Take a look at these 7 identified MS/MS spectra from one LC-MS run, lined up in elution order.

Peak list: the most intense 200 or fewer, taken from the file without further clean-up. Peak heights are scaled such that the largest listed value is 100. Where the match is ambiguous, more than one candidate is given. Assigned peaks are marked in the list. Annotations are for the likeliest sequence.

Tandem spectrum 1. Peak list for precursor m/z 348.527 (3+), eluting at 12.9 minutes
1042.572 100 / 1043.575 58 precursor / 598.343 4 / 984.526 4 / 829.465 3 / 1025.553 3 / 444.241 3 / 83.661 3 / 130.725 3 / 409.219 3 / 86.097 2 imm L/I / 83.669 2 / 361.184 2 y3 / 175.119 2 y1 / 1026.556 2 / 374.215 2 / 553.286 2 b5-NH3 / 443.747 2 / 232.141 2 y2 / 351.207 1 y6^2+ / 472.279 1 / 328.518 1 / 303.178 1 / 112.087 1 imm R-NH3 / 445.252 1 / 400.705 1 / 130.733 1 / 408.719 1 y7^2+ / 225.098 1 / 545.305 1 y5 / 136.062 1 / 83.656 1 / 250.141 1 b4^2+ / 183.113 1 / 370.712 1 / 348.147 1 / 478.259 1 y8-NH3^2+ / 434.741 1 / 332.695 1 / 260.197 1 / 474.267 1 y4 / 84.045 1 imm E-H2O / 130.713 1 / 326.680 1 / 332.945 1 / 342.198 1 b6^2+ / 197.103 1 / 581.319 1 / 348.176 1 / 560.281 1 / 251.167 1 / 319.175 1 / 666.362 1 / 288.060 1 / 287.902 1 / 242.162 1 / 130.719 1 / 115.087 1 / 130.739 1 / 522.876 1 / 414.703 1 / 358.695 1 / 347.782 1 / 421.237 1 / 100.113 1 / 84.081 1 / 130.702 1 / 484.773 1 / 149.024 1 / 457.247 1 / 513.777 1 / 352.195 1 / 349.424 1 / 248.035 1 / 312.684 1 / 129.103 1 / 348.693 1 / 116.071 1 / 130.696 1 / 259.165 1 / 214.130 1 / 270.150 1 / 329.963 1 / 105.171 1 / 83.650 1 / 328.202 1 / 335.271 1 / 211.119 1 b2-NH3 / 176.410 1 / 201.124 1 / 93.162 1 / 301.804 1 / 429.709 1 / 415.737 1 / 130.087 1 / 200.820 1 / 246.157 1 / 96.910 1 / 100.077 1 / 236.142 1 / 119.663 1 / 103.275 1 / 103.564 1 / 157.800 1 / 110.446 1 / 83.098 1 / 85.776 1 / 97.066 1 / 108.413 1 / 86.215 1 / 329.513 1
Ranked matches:
#1 ARDRALEGR [0.90]
Probably mixed in: GRLRDAAQR/3 at m/z 348.20, with b2 214.13; y2 303.18; y3 374.22; y4 445.25; y5 560.28; b5 598.34; y7 829.47

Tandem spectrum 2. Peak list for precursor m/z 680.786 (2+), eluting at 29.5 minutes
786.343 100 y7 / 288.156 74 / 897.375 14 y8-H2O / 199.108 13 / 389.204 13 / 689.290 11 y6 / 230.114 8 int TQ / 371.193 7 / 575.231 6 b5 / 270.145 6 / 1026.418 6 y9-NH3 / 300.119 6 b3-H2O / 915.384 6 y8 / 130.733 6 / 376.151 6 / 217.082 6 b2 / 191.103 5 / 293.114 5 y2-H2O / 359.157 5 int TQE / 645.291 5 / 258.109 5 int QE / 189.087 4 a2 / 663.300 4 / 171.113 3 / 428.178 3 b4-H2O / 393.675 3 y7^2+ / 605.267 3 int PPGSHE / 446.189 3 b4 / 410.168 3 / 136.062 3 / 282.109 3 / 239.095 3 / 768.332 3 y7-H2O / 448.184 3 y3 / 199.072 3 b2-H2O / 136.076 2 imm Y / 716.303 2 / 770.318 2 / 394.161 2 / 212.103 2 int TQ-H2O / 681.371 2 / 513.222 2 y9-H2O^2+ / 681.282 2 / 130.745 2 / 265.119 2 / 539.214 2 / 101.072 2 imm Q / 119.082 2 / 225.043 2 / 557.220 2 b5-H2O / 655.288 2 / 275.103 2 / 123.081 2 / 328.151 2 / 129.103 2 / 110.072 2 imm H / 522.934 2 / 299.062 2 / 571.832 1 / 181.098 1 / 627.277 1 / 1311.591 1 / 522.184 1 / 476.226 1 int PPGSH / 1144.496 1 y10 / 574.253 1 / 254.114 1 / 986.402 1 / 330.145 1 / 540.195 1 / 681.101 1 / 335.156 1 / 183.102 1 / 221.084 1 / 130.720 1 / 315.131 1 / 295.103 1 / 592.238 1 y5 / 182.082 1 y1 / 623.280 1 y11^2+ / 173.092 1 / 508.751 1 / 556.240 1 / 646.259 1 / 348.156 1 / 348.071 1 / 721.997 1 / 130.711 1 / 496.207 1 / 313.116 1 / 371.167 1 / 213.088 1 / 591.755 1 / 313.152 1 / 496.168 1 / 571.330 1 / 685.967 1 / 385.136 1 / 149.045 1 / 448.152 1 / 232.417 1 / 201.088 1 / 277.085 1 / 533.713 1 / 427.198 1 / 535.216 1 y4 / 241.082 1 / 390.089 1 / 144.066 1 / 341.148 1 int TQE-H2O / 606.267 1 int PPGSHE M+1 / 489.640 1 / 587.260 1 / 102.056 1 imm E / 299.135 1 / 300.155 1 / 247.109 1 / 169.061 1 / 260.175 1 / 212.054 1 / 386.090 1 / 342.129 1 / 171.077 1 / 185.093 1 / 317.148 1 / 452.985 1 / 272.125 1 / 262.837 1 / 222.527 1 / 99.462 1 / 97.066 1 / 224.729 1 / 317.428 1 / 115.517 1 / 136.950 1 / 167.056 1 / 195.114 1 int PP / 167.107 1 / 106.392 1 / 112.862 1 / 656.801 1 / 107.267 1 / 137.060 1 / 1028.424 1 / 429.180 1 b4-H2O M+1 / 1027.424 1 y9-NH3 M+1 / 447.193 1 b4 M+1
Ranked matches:
#1 DTTQEPPGSHEY [0.99]

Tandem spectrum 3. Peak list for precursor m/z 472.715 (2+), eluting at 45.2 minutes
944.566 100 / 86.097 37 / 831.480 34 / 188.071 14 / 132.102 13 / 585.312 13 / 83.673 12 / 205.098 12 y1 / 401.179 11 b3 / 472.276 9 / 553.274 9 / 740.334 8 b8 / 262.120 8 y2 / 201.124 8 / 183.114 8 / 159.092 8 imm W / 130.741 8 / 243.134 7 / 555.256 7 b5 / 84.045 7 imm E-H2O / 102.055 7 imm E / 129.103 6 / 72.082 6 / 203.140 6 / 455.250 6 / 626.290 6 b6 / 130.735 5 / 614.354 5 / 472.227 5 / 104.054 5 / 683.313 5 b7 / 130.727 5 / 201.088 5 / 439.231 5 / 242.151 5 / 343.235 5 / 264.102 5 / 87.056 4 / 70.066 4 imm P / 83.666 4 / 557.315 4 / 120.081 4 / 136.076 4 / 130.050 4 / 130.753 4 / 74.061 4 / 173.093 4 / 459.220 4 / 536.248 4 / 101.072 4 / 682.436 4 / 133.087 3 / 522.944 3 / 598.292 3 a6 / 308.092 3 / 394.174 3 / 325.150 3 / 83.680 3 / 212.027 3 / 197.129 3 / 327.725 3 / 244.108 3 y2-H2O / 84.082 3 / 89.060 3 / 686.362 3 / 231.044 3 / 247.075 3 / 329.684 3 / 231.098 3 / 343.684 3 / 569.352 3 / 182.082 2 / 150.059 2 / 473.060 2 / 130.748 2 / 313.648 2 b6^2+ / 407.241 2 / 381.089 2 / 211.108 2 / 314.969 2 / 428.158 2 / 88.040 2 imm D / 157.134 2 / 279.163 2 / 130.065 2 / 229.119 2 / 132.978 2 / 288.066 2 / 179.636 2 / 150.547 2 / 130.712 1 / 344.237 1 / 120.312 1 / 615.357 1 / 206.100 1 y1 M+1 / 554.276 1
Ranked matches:
#1 REDPGAGGW [0.90]

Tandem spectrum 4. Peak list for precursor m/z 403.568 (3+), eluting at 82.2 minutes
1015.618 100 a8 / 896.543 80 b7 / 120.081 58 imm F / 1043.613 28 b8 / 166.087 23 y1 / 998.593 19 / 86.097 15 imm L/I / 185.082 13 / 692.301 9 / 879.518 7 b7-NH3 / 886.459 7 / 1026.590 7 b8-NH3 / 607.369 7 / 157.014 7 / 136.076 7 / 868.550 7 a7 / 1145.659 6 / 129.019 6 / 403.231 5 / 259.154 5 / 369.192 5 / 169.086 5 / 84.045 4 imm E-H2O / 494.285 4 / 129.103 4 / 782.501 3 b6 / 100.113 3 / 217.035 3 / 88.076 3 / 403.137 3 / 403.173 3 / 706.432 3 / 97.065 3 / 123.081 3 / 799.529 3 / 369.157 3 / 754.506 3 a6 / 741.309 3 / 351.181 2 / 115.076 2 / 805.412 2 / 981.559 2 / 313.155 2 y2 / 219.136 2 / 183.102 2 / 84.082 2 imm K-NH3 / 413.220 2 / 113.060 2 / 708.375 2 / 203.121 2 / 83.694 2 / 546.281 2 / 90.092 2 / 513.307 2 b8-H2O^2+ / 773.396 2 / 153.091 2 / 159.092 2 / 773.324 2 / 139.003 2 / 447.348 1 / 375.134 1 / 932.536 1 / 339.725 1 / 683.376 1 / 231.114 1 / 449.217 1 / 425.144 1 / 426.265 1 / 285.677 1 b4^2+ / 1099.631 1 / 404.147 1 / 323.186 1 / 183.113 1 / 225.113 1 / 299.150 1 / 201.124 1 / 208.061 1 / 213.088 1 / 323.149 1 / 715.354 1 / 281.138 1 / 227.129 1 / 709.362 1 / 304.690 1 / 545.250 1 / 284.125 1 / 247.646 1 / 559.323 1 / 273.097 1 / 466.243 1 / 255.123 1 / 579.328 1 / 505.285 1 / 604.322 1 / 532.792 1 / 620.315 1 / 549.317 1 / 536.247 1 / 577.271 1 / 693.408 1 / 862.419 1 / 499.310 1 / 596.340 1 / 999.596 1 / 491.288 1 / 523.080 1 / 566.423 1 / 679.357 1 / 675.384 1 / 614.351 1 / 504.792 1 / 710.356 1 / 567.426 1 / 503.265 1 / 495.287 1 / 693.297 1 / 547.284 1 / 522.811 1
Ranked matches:
#1 KRRELVNFF [0.98]

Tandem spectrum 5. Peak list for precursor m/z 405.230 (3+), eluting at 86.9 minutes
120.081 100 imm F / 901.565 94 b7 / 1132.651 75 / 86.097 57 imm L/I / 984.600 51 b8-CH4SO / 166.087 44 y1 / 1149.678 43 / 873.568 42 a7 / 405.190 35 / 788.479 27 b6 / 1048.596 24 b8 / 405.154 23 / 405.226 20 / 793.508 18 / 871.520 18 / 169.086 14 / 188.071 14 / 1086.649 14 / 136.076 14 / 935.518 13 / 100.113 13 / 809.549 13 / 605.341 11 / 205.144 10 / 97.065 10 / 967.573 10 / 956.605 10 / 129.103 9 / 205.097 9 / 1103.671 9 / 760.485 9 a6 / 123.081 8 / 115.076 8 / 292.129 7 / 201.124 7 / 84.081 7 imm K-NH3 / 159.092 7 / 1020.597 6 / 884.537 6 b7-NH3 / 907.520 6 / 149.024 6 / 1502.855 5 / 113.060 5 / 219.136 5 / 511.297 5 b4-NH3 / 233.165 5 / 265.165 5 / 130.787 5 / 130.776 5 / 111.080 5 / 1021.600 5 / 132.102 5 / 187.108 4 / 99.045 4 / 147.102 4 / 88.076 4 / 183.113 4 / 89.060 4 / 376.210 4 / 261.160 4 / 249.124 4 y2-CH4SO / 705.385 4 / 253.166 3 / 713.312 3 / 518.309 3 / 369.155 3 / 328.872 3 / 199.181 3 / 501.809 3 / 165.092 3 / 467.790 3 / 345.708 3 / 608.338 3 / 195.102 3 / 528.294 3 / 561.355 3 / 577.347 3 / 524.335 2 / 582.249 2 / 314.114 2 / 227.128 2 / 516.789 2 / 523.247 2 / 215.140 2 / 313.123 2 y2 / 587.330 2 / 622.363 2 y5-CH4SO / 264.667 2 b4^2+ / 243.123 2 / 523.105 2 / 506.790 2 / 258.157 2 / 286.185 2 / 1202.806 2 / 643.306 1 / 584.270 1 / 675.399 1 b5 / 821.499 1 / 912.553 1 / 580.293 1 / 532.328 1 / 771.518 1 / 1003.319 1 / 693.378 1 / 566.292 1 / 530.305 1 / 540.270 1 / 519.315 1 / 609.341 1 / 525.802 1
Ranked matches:
#1 KRKDFLIM[Oxidation]F [0.99]

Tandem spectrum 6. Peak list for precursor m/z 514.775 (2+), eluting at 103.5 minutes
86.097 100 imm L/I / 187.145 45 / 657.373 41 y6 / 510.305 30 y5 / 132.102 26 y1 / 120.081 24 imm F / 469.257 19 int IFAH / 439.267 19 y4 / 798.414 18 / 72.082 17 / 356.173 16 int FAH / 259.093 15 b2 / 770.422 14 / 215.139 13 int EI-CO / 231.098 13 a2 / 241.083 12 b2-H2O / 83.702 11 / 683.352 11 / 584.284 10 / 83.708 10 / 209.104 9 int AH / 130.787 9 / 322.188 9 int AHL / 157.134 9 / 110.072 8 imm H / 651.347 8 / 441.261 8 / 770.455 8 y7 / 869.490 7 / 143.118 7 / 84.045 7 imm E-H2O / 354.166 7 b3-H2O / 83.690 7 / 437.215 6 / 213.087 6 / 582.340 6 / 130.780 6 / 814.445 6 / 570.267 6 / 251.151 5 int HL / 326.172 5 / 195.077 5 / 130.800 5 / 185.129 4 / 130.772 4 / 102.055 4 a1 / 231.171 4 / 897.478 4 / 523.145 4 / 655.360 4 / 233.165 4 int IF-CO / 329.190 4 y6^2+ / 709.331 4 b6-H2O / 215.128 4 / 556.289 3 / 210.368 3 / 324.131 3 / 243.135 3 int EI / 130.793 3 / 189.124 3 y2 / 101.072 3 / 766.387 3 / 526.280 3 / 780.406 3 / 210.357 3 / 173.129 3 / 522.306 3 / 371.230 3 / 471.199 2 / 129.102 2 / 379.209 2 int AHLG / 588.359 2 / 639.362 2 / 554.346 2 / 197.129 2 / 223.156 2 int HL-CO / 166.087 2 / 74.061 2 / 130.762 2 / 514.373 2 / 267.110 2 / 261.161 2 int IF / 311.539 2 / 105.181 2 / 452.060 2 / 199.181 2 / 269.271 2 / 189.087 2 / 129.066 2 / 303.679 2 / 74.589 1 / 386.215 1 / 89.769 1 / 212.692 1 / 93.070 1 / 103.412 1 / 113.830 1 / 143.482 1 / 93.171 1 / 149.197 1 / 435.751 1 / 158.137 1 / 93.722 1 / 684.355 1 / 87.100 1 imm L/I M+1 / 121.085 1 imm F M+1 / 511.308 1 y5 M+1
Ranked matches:
#1 EEIFAHLGL [0.99]

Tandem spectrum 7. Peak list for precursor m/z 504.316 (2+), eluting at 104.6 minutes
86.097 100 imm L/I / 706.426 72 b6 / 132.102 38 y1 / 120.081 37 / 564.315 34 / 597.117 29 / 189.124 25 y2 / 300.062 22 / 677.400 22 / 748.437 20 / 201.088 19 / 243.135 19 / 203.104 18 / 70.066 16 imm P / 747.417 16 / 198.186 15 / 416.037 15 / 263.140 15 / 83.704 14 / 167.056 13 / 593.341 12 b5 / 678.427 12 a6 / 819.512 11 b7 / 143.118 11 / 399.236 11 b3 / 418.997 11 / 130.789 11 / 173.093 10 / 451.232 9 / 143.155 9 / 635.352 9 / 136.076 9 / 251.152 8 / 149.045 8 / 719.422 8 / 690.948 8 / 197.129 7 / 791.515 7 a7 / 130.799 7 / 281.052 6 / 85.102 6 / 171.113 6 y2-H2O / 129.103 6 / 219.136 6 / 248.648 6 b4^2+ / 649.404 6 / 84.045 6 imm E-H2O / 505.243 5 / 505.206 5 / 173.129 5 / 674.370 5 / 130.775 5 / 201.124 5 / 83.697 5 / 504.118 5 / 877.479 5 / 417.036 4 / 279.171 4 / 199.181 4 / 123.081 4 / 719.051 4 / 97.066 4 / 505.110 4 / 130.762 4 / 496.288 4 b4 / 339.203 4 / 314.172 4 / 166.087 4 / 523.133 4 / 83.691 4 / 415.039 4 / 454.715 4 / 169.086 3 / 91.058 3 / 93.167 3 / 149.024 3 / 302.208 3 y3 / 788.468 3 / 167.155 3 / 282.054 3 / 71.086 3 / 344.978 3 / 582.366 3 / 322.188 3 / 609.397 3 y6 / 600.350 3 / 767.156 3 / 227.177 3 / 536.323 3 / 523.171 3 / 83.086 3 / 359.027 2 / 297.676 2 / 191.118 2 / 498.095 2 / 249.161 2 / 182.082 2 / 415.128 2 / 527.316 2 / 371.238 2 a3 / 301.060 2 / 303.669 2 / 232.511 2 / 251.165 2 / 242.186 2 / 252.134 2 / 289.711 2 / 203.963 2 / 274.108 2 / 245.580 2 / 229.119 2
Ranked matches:
#1 REIPPLLGL [0.99]

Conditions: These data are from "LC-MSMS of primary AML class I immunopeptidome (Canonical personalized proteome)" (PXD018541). The sample under study is from Homo sapiens. The study sought tumor-specific antigens for an anti-leukemia vaccine by deep profiling of MHC class I-presented peptides from primary acute myeloid leukemia samples of 19 patients. Immunopeptidomes were searched against personalized canonical proteomes derived from each patient's RNA sequencing. One patient sample was expanded as a xenograft tumor in immunodeficient mice. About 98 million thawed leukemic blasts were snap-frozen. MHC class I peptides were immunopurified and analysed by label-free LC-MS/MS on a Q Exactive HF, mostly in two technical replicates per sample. Experimental condition: material: xenograft tumor from NSG mouse; clinical group: acute myeloid leukemia; extract: MHC class I peptides. Protease digestion: not performed. The mass spectrometer was Q Exactive HF.